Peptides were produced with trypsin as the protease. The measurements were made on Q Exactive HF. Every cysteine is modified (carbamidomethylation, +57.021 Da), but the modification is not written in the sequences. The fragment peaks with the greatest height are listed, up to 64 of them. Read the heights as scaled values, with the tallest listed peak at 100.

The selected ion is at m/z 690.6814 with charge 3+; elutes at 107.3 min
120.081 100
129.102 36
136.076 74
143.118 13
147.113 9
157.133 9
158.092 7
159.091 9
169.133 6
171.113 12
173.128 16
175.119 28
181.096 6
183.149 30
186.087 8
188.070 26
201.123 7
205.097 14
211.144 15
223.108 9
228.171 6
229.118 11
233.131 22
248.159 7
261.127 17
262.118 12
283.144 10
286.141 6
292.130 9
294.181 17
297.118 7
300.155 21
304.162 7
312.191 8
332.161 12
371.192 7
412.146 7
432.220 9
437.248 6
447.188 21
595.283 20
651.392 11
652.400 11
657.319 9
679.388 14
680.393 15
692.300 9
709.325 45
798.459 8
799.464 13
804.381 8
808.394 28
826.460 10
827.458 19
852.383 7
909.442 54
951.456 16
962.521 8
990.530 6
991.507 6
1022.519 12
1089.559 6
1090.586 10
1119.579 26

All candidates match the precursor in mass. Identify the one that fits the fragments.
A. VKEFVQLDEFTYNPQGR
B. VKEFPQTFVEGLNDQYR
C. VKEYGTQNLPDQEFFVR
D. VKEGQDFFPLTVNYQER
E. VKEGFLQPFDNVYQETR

Candidate D: VKEGQDFFPLTVNYQER.

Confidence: 99%
Fragment ions: 120.081 -> imm(F) | 136.076 -> imm(Y) | 158.092 -> y1-NH3 | 173.128 -> internal TV-CO | 175.119 -> y1 | 186.087 -> internal GQ | 201.123 -> internal TV | 211.144 -> b2-NH3 | 228.171 -> b2 | 292.130 -> internal YQ | 294.181 -> internal PLT-H2O | 304.162 -> y2 | 312.191 -> internal PLT | 432.220 -> y3 | 595.283 -> y4 | 657.319 -> b6 | 692.300 -> y5-NH3 | 709.325 -> y5 | 804.381 -> b7 | 808.394 -> y6 | 909.442 -> y7 | 951.456 -> b8 | 1022.519 -> y8 | 1119.579 -> y9